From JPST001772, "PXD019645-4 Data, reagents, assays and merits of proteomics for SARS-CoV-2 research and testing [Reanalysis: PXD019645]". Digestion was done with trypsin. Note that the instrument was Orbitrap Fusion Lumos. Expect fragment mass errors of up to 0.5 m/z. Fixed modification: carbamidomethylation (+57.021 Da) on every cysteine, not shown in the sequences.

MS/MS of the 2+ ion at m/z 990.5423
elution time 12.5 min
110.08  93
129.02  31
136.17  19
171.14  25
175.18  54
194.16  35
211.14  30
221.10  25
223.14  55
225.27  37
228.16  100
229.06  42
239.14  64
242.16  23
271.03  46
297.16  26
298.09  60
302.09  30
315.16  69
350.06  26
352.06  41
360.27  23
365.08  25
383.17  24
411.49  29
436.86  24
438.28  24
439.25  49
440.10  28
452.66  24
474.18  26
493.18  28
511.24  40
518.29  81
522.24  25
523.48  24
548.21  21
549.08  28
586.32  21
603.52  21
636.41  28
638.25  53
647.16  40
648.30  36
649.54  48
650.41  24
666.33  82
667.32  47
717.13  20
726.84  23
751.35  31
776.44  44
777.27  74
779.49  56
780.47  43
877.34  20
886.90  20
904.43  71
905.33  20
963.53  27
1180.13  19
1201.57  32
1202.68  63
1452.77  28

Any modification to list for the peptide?
No, nothing to report.

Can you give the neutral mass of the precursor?
1979.070 Da, obtained as 2 × (m/z − 1.00728).

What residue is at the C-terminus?
That is arginine (R).

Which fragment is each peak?
| m/z | ion |
|---|---|
| 175.18 | y1 +R |
| 518.29 | y4 +ELT |
| 776.44 | y6 +EE |
| 904.43 | y7 +Q |
| 1201.57 | y10 +LAL |
| 726.84 | y12 2+ +HI |
| 228.16 | b2 +VQ |
| 315.16 | b3 +S |
| 666.33 | b6 +LTH |
| 779.49 | b7 +I |
| 963.53 | b9 +LA |
| 211.14 | b2-NH3 |
| 297.16 | b3-H2O |
| 298.09 | b3-NH3 |
| 511.24 | b5-H2O |
| 110.08 | H immonium |
| 667.32 | b6 isotope |
| 905.33 | y7 isotope |

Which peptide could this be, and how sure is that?
VQSLTHILALQEEELTR
How sure: 99%
Close rivals: -

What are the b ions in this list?
b2, b3, b6, b7 and b9.

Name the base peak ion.
The ion at m/z 228.16 is b2, corresponding to the first 2 residues (VQ), charge 1+.

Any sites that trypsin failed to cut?
Missed cleavages: none.